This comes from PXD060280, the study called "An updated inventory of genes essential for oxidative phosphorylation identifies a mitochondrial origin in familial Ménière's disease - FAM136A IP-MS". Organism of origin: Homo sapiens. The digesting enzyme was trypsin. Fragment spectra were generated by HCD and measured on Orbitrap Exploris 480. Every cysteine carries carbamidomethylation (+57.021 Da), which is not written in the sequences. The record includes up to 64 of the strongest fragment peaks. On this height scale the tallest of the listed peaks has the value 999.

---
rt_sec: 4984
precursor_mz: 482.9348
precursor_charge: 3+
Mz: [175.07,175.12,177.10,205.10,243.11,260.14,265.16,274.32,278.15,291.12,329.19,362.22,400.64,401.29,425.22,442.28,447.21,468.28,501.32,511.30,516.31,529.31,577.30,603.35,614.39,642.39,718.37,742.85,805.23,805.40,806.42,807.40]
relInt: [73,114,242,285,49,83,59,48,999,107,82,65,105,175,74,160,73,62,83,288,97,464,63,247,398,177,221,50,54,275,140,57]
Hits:
1) RATISLSDSDLLR | high, 99%
Chemical formula: C60H107N19O22
Monoisotopic mass: 1445.7838 Da
Mass error: -0.9 ppm
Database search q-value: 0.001
From protein: ATP-dependent RNA helicase DHX30 (DHX30, Q7L2E3)
Protein positions: 1115-1127
Protein's organism: Homo sapiens
Neutral mass: 1445.783 Da
Stretches of unproven order: R1-T3
Fragment assignments: 175.12 y1 | 265.16 b5 2+ | 329.19 b3 | 401.29 y3 | 442.28 b4 | 501.32 a5 | 511.30 b5-H2O | 516.31 y4 | 529.31 b5 | 603.35 y5 | 642.39 b6 | 718.37 y6 | 805.40 y7